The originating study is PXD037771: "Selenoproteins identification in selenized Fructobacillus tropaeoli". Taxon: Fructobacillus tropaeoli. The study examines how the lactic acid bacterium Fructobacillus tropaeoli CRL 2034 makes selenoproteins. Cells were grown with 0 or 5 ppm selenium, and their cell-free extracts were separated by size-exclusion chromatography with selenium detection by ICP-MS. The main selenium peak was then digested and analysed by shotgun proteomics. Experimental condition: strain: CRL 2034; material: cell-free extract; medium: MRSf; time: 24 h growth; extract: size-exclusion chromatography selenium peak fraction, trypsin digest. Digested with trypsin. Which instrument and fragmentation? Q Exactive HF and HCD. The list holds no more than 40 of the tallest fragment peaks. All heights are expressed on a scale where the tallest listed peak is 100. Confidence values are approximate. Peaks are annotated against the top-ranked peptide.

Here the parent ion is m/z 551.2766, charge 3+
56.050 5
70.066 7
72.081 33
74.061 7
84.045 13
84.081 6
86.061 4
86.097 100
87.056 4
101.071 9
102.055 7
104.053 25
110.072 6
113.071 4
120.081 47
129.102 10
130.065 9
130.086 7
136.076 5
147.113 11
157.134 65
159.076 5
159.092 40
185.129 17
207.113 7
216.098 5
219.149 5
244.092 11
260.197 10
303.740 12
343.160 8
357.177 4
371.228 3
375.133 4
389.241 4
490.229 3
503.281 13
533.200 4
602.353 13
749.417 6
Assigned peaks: 147.113 [y_1] | 74.061 [y_1²⁺] | 260.197 [y_2] | 389.241 [y_3] | 503.281 [y_4] | 602.353 [y_5] | 749.417 [y_6] | 185.129 [b_2] | 129.102 [y_1-H2O] | 130.086 [y_1-NH3] | 371.228 [y_3-H2O] | 157.134 [a_2] | 159.076 [TG internal] | 216.098 [QD-CO internal] | 244.092 [QD internal] | 343.160 [VNE internal] | 357.177 [NEL internal] | 375.133 [MQD internal] | 490.229 [FVNE internal] | 72.081 [imm(V)] | 84.045 [imm(E-H2O)] | 84.081 [imm(K-NH3)] | 86.097 [imm(L/I)] | 87.056 [imm(N)] | 101.071 [imm(Q)] | 102.055 [imm(E)] | 104.053 [imm(M)] | 120.081 [imm(F)] | 159.092 [imm(W)]
Candidate: AITGMQDWFVNELK
Conf.: very high
PTMs: none | Chemical formula: C75H114N18O22S | Calculated monoisotopic mass: 1650.8076 Da | Precursor error: +0.2 ppm | Matched intensity: 88% | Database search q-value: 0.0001 | Measured neutral mass: 1650.808 Da